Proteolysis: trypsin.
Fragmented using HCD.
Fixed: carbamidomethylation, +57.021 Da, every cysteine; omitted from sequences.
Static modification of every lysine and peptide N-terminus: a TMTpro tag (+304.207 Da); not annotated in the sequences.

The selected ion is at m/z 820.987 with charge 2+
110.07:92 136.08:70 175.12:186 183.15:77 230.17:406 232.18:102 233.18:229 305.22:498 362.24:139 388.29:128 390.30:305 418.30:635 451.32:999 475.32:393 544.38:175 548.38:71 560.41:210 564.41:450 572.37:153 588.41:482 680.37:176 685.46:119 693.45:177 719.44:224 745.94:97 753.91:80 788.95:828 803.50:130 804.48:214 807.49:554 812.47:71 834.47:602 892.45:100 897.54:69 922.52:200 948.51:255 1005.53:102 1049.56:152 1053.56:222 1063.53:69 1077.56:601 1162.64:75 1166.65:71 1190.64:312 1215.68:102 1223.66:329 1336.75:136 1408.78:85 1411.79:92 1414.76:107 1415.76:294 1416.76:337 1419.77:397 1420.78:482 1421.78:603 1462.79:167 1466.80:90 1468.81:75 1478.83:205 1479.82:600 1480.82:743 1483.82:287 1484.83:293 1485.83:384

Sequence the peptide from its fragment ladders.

The precursor appears at m/z 820.987 with charge 2+; its neutral mass is 1639.959 Da.

y ions read from the C-terminal end; the starting point is water plus a proton (19.018):
y1 451.32: +432.30 = K(+304.21)
y2 564.41: +113.09 = L/I
y3 693.45: +129.04 = E
y4 807.49: +114.04 = N
y5 922.52: +115.03 = D
y6 1053.56: +131.04 = M
y7 1166.65: +113.09 = L/I
y8 1223.66: +57.01 = G
Delta mass, final y ion to intact peptide (MH+): 417.31 = L/I with the terminal +304.21

We read the b series from the N-terminus, starting from a proton (1.007):
b1 418.30: +417.29 = L/I with the terminal +304.21
b2 475.32: +57.02 = G
b3 588.41: +113.09 = L/I
b4 719.44: +131.03 = M
b5 834.47: +115.03 = D
b6 948.51: +114.04 = N
b7 1077.56: +129.05 = E
b8 1190.64: +113.08 = L/I
Last b ion to whole peptide (MH+, less water): 432.32 = K(+304.21)

The matching sequence is LGLMDNEIK, which has a calculated mass of 1639.946 Da. Note that the steps do not separate L from I.

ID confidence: fairly high
Peak identities: cleaved tag (305.22) | a1 (390.30) | b1 (418.30) | y1 (451.32) | b2 (475.32) | a3 (560.41) | y2 (564.41) | b3 (588.41) | y3 (693.45) | b4 (719.44) | y4 (807.49) | p-NH3++ (812.47) | b5 (834.47) | y5 (922.52) | b6 (948.51) | a7 (1049.56) | y6 (1053.56) | b7 (1077.56) | a8 (1162.64) | y7 (1166.65) | b8 (1190.64) | y8 (1223.66)